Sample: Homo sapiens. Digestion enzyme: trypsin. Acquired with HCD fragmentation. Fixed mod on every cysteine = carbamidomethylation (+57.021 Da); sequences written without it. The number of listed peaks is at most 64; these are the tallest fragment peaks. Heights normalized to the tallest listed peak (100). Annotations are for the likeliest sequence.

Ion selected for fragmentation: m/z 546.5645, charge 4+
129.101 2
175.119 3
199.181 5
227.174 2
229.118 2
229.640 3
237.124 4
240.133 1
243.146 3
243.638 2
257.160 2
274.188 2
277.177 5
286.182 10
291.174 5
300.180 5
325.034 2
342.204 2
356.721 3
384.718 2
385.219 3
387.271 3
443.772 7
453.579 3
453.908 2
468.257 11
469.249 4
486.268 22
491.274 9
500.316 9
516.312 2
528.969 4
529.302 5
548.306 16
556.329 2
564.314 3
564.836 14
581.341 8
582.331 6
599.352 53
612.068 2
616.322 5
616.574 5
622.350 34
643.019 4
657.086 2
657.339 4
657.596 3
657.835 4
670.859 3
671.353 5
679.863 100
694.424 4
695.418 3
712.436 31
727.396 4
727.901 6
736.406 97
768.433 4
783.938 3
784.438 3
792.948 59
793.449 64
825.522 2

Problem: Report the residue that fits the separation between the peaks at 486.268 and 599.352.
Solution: Delta = 113.084; match: leucine or isoleucine (L/I) (residue mass 113.084).

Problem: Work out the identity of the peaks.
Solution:
175.119 y1 +R
443.772 y6++
500.316 y7++ +L
564.836 y8++ +E
622.350 y9++ +D
679.863 y10++ +D
453.579 y10+++
736.406 y11++ +L
491.274 y11+++
792.948 y12++ +I
528.969 y12+++
257.160 b2 +KQ
385.219 b3 +Q
486.268 b4 +T
243.638 b4++
599.352 b5 +I
300.180 b5++
712.436 b6 +I
356.721 b6++
825.522 b7 +L
556.329 y8-NH3++
670.859 y10-H2O++
671.353 y10-NH3++
727.396 y11-H2O++
783.938 y12-H2O++
784.438 y12-NH3++
240.133 b2-NH3
468.257 b4-H2O
581.341 b5-H2O
582.331 b5-NH3
291.174 b5-H2O++
694.424 b6-H2O
199.181 internal II-CO
227.174 internal II
229.118 internal LD
342.204 internal ILD
529.302 y12+++ 13C
727.901 y11-H2O++ 13C
793.449 y12++ 13C

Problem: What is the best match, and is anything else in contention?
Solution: {"KQQTIILDDELIQWKRR": "very strong"}

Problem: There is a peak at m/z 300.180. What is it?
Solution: Assignment for m/z 300.180: b5++, i.e. the first 5 residues (KQQTI), charge 2+.

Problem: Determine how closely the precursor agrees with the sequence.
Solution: The error is +3.0 ppm, given a calculated m/z of 546.5628.

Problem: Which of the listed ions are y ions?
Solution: y1, y6, y7, y8, y9, y10, y11 and y12.